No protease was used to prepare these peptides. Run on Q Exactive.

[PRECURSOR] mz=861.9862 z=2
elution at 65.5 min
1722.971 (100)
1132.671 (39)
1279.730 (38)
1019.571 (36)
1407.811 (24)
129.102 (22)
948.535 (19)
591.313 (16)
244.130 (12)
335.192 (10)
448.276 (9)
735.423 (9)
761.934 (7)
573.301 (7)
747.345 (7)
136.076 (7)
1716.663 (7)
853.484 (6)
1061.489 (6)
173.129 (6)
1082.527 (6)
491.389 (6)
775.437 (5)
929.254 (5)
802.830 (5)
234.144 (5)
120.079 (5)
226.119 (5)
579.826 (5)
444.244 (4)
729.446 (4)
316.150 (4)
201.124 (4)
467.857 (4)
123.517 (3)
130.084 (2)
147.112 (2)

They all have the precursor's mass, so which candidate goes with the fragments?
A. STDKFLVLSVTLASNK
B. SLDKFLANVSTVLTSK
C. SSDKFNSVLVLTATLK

Answer: B
Matched b and y fragment ions: 1 for A, 15 for B and 1 for C.

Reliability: 0.99
Ions assigned: 147.112 = y1 | 234.144 = y2 | 335.192 = y3 | 448.276 = y4 | 735.423 = y7 | 948.535 = y9 | 1019.571 = y10 | 1279.730 = y12 | 1407.811 = y13 | 761.934 = y14(2+) | 201.124 = b2 | 316.150 = b3 | 444.244 = b4 | 591.313 = b5 | 775.437 = b7 | 129.102 = y1-H2O | 130.084 = y1-NH3 | 573.301 = b5-H2O | 173.129 = a2 | 1722.971 = prec | 244.130 = internal DK | 120.079 = imm F